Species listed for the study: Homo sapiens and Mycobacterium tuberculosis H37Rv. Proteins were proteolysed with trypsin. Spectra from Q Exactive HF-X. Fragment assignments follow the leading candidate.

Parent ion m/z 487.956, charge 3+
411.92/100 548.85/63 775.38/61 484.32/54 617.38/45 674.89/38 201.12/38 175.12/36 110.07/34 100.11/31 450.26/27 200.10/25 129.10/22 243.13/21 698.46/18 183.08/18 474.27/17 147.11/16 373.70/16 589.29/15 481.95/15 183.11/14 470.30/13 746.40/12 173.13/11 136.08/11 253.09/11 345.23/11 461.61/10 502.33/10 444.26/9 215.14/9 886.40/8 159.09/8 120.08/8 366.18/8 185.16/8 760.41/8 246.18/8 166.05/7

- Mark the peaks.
  175.12,y(1) +R
502.33,y(4) +IIT
698.46,y(6) +PV
484.32,y(8)(2+) +LR
548.85,y(9)(2+) +E
617.38,y(10)(2+) +H
411.92,y(10)(3+)
674.89,y(11)(2+) +D
450.26,y(11)(3+)
366.18,b(3) +LDH
746.40,b(6)-H2O
373.70,b(6)-H2O(2+)
201.12,a(2)
481.95,precursor-H2O(3+)
215.14,int. IT
243.13,int. EL
253.09,int. DH
110.07,imm H

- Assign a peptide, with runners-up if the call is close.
  LDHELRPVIITR
ID confidence: secure, 99%